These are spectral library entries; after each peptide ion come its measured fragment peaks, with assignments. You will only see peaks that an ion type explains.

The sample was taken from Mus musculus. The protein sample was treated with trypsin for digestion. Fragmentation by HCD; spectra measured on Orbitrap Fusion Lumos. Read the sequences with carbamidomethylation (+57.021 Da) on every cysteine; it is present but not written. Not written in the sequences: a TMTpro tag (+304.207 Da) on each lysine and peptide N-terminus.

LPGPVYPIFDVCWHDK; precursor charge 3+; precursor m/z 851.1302
418.299, int 1000 (b1) | 566.348, int 367 (y2)
703.407, int 360 (y3) | 572.373, int 342 (b3)
931.559, int 334 (b6) | 390.304, int 331 (a1)
451.320, int 322 (y1) | 768.495, int 316 (b5)
305.215, int 268 (cleaved tag) | 136.076, int 208 (immonium Y)
473.240, int 198 (int(PIFD)) | 352.207, int 175 (y3++)
514.267, int 160 (int(PGPVY)) | 351.203, int 137 (int(PGPV))
183.149, int 133 (int(PI-CO)) | 889.487, int 128 (y4)
1049.518, int 124 (y5) | 211.144, int 108 (int(PI))
1621.822, int 106 (y10 isotope) | 110.071, int 98 (immonium H)
1620.818, int 85 (y10) | 159.092, int 84 (immonium W)
169.134, int 79 (int(PV-CO)) | 811.414, int 75 (y10++ isotope)
155.082, int 63 (int(PG)) | 1148.583, int 60 (y6)
740.500, int 60 (a5) | 810.912, int 58 (y10++)
1263.611, int 58 (y7) | 1410.682, int 52 (y8)
120.081, int 50 (immonium F) | 903.564, int 48 (a6)
574.796, int 46 (y6++) | 252.134, int 44 (int(PGP))
525.265, int 42 (y5++) | 197.128, int 39 (int(PV))
358.212, int 37 (int(PIF)) | 436.734, int 36 (y4-NH3++)
261.124, int 32 (int(YP)) | 572.311, int 31 (int(PIFDV))
445.246, int 31 (y4++) | 324.146, int 29 (int(WH))
How sure: very strong, 99%

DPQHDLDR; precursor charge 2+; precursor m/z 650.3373
880.429, int 1000 (y7) | 420.242, int 388 (b1)
175.119, int 274 (y1) | 403.231, int 193 (y3)
897.437, int 63 (b5) | 706.317, int 60 (int(PQHDLD))
449.224, int 53 (b5++) | 645.356, int 51 (b3)
1125.548, int 48 (b7) | 863.403, int 43 (y7-NH3)
862.422, int 33 (y7-H2O) | 655.318, int 31 (y5)
110.071, int 29 (immonium H) | 305.214, int 22 (cleaved tag)
518.258, int 22 (y4) | 478.205, int 22 (int(PQHD))
158.092, int 21 (y1-NH3) | 638.291, int 17 (y5-NH3)
253.094, int 16 (int(HD)) | 112.087, int 15 (immonium R-NH3)
481.204, int 15 (int(HDLD)) | 563.281, int 14 (b7++)
363.179, int 14 (int(PQH)) | 591.292, int 12 (int(PQHDL))
617.362, int 12 (a3) | 641.330, int 12 (prec-H2O++)
501.230, int 11 (y4-NH3)
How sure: very strong, 98%